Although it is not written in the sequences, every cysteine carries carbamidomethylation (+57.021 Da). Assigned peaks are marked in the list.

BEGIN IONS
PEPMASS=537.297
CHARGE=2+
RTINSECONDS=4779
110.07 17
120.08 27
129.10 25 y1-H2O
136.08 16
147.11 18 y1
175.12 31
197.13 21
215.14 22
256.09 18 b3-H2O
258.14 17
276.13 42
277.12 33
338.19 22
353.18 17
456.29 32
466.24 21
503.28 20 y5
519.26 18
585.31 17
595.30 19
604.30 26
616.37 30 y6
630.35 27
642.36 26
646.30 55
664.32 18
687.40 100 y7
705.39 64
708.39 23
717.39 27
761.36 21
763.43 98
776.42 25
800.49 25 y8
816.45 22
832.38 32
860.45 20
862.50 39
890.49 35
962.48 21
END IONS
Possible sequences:
* DSALALAEGVK, probability 95%
PTMs: none | Calculated monoisotopic mass: 1072.5764 Da | Explained intensity: 20% | Backbone bonds with an ion: 5 of 10 | Organism: Toxoplasma gondii | Observed mass: 1072.579 Da

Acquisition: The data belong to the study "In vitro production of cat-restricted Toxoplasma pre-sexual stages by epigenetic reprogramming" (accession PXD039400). Species listed for the study: Homo sapiens and Toxoplasma gondii RH. Infected human fibroblasts were lysed in cell lysis buffer. Proteins were stacked on a NuPAGE gel and digested in-gel with trypsin. NanoLC-MS/MS used a 200 cm µPAC column, a 360-min gradient and a Q Exactive HF. Recorded for this sample: strain: RH AP2XII-1 mAID / AP2XI-2 mAID; material: infected human foreskin fibroblast cells; genotype: AP2XII-1 and AP2XI-2 conditional double knockdown (auxin-inducible degron); treatment: indole-3-acetic acid (AP2 depletion); time: 48 h; medium: DMEM with 10% fetal bovine serum. The digesting enzyme was trypsin. The instrument in this experiment was Q Exactive HF.